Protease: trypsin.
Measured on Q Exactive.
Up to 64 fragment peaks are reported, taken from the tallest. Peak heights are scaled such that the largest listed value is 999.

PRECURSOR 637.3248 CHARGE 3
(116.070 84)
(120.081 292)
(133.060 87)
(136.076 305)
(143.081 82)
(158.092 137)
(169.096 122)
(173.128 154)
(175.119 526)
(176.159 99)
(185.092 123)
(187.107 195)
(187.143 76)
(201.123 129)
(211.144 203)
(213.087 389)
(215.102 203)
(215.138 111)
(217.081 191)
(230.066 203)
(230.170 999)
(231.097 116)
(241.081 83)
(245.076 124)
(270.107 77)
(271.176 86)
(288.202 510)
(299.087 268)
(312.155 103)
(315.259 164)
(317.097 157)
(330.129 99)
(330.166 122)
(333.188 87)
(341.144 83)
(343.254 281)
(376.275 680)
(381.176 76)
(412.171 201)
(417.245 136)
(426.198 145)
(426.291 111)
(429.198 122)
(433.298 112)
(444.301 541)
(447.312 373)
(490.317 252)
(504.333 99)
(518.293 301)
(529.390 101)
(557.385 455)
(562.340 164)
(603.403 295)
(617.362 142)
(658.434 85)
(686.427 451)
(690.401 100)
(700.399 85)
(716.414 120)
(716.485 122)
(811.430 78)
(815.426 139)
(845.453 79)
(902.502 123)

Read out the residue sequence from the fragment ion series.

The precursor at m/z 637.3248, charge 3+, has a neutral mass of 1908.953 Da.

In the y series, reading runs from the C-terminus and begins at water plus a proton (19.018):
y1 175.119: +156.101 = R
y2 288.202: +113.083 = L/I
y3 417.245: +129.043 = E
y4 518.293: +101.048 = T
y5 617.362: +99.069 = V
Final y -> MH+: 1292.60 = an unassigned stretch

Take a proton (1.007) as the start and read the b series from the N-terminus:
b1 343.254: +342.247 = L/I with the terminal +229.16
b2 444.301: +101.047 = T
b3 557.385: +113.084 = L/I
b4 686.427: +129.042 = E
b6 902.502: +216.075 = a gap, perhaps D + T, or E + S

Given the precursor mass, the b ion at 902.502 and the y ion at 617.362 break bonds that are 391.10 apart: an unassigned stretch

Reading, N- to C-terminus: (tmt)-LTLE<gap 216.075><gap 391.10>VTELR (unresolved stretches are given as masses). Read L as L or I.

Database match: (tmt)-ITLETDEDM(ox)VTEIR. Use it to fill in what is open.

TD weighs 216.075, for the gap of 216.075.
EDM(ox) weighs 391.105, for the gap of 391.10.
Peptide mass: 1908.955 Da (calculated).

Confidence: confident
Ions assigned: 158.092 (y1-NH3+), 175.119 (y1+), 230.170 (whole tag), 271.176 (y2-NH3+), 288.202 (y2+), 312.155 (int. VTE-H2O), 315.259 (a1+), 330.166 (int. VTE), 343.254 (b1+), 417.245 (y3+), 426.291 (b2-H2O+), 444.301 (b2+), 518.293 (y4+), 529.390 (a3+), 557.385 (b3+), 617.362 (y5+), 658.434 (a4+), 686.427 (b4+), 700.399 (y6-CH4SO+), 815.426 (y7-CH4SO+), 902.502 (b6+)